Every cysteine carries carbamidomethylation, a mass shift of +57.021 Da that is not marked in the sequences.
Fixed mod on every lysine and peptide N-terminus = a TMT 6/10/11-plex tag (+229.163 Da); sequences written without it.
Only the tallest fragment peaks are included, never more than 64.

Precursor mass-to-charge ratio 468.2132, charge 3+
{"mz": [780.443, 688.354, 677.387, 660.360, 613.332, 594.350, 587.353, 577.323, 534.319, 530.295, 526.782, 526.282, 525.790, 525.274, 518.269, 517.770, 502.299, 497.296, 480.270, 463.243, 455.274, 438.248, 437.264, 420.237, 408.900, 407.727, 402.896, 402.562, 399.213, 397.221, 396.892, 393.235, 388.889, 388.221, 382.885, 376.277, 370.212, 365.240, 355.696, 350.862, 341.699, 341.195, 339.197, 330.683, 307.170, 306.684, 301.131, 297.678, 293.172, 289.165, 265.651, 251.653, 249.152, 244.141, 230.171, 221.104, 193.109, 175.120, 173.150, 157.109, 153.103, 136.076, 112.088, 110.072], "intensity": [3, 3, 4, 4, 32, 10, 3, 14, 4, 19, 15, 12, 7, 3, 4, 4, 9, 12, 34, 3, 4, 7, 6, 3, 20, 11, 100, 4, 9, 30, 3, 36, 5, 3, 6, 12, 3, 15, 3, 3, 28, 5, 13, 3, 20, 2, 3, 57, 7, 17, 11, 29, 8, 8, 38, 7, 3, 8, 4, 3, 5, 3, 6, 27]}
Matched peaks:
y1: 175.120
b1: 393.235
b2: 530.295
b2 2+: 265.651
y1-H2O: 157.109
y2-H3PO4: 244.141
y4-H3PO4: 497.296
y4-H3PO4 2+: 249.152
y5-H3PO4: 594.350
y5-H3PO4 2+: 297.678
b3-H3PO4: 613.332
b3-H3PO4 2+: 307.170
b4-H3PO4 2+: 355.696
a1: 365.240
a2: 502.299
imm. H: 110.072
imm. R-NH3: 112.088
imm. Y: 136.076
cleaved tag: 230.171
Peptide: YHT(ph)PPRS(ph)R
Certainty: firm, 99%
Modifications: phosphorylation on T3 and phosphorylation on S7 | Chemical formula: C52[13C]4H90N17[15N]O20P2 | Monoisotopic mass: 1401.6159 Da | Intensity explained: 41% | Bond coverage: 3 of 7 | Species: Mus musculus | Measured neutral mass: 1401.618 Da | Order not shown by the fragments: T3-S7

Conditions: The sample derives from Mus musculus. Experimental condition: strain: C57BL/6J; material: pancreatic islets.